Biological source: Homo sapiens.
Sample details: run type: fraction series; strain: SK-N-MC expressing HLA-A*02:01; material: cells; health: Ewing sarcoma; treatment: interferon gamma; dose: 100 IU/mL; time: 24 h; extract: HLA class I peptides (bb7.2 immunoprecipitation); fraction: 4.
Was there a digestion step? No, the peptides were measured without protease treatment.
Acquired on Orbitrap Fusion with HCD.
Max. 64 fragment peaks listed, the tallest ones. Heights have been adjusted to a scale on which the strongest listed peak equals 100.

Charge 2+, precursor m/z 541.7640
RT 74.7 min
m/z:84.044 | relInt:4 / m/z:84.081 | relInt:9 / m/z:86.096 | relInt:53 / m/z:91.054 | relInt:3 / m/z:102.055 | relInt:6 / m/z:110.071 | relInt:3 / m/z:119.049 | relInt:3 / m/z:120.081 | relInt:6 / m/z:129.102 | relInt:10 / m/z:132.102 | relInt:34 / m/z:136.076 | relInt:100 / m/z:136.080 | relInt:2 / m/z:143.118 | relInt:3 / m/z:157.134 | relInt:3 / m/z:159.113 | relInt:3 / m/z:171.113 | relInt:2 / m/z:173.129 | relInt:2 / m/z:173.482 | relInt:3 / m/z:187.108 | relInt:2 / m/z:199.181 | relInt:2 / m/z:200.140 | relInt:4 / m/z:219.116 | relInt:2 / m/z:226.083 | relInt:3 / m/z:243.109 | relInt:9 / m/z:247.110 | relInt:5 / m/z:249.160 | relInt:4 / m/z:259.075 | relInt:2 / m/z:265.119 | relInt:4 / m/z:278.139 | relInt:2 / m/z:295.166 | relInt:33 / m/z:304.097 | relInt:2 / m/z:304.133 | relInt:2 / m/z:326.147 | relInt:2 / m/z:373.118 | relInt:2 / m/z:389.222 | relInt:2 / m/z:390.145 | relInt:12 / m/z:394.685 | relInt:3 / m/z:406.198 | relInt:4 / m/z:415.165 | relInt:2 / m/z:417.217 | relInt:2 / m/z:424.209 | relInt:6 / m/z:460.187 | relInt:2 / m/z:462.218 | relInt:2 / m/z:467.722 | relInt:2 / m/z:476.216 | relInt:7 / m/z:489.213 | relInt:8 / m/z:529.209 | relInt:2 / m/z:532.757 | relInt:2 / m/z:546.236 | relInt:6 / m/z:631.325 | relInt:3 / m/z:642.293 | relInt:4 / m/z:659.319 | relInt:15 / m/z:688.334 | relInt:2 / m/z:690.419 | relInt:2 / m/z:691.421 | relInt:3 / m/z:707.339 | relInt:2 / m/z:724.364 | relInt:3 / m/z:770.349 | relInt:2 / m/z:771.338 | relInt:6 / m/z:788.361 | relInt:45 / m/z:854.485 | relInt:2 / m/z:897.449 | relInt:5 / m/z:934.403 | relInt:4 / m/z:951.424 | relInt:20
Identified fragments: y1 132.102, y2 295.166, y3 424.209, b2 243.109, b3 390.145, b4 489.213, b5 546.236, b6 659.319, b7 788.361, b8 951.424, y3-H2O 406.198, b2-NH3 226.083, b3-CH4SO 326.147, b3-NH3 373.118, b5-NH3 529.209, b6-NH3 642.293, b7-CH4SO 724.364, b7-H2O 770.349, b7-NH3 771.338, b8-NH3 934.403, a6 631.325, prec-H2O(2+) 532.757, internal-GI-CO 143.118, internal-GI 171.113, internal-M[Oxidation]V-CO 219.116, internal-M[Oxidation]V 247.110, internal-M[Oxidation]VG 304.133, internal-M[Oxidation]VGI 417.217, E-H2O immonium 84.044, L/I immonium 86.096, E immonium 102.055, Y immonium 136.076
Top hit: NQM[Oxidation]VGIEYI [99%]
Modified residues: oxidation on M3
Molecular formula: C47H75N11O16S
Theoretical neutral mass: 1081.5114 Da
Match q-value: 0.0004
Organism: Homo sapiens
Precursor neutral mass: 1081.513 Da